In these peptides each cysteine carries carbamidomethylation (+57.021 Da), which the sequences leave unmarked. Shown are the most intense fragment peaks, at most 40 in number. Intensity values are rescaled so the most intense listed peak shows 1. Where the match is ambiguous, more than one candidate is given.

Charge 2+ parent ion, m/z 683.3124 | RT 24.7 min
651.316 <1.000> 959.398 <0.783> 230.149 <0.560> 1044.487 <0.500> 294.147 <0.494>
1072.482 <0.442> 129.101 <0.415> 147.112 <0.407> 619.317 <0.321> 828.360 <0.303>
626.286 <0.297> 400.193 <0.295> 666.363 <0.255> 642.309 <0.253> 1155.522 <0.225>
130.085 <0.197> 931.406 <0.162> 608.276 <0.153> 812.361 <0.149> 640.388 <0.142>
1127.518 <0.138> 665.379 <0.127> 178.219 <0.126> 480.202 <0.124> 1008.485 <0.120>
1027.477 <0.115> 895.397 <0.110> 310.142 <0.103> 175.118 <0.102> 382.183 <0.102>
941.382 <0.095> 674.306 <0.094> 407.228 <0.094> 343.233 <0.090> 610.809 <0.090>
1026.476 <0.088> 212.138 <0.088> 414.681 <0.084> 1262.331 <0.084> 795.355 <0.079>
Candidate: ENRPEWM(ox)IM(ox)K
Assignment confidence: 99%
Chemical formula: C58H92N16O18S2; Monoisotopic mass: 1364.6217 Da; Precursor error: -8.4 ppm; Bond coverage: 6 of 9; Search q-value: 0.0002; Source protein: DNA-directed RNA polymerase subunit beta' (rpoC, A5FIJ4); Protein positions: 252-261; Measured neutral mass: 1364.610 Da; Order taken from the database: E1-R3, P4-E5
Ion assignments: y1-H2O = 129.101, y1-NH3 = 130.085, y1 = 147.112, y2-CH4SO = 230.149, y2 = 294.147, y3-CH4SO = 343.233, b3-H2O = 382.183, b3 = 400.193, y3 = 407.228, b7²⁺ = 480.202, b5-H2O = 608.276, b5 = 626.286, precursor-CH4SO²⁺ = 651.316, precursor-H2O²⁺ = 674.306, b6 = 812.361, b7-CH4SO = 895.397, a7 = 931.406, b7-H2O = 941.382, b7 = 959.398, b8-CH4SO = 1008.485, a8 = 1044.487, b8 = 1072.482, b9-CH4SO = 1155.522

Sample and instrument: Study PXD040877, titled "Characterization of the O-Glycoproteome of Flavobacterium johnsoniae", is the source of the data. The material is from Flavobacterium johnsoniae UW101. Sample details: strain: UW101; material: soluble fraction; extract: SDS-PAGE gel bands, trypsin digest. Proteolytic enzyme: trypsin. Run on Orbitrap Fusion Lumos.